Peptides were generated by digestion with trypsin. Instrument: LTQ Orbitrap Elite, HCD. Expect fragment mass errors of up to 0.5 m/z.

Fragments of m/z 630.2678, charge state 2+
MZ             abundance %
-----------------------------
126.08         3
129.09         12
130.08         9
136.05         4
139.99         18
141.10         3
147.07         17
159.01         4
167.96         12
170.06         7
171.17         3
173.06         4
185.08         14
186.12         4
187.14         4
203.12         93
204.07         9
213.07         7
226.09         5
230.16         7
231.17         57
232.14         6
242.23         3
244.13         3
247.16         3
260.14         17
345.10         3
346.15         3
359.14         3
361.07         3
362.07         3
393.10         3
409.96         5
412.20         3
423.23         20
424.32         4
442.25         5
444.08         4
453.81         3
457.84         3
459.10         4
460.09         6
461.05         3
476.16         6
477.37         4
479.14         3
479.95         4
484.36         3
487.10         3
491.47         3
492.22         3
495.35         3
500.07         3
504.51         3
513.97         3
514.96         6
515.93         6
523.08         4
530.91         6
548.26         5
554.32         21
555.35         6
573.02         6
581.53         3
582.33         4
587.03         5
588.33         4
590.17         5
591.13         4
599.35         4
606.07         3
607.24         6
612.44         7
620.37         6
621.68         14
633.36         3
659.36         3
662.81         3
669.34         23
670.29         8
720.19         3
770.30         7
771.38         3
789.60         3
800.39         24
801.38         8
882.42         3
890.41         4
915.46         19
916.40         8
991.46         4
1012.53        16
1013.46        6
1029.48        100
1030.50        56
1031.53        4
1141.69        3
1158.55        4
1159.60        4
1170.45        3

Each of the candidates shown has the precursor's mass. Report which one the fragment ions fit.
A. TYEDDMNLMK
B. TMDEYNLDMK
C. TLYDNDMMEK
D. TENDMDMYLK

Best fit: D

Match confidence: 99%
Annotated peaks:
y1 147.07
y2 260.14
y3 423.23
y4 554.32
y5 669.34
y6 800.39
y7 915.46
y8 1029.48
y9 1158.55
b2 231.17
b3 345.10
b4 460.09
y1-H2O 129.09
y2-H2O 242.23
b2-H2O 213.07
b4-H2O 442.25
a2 203.12
immonium Y 136.05
y3 isotope 424.32
y4 isotope 555.35
y5 isotope 670.29
y6 isotope 801.38
y7 isotope 916.40
y8 isotope 1030.50
y9 isotope 1159.60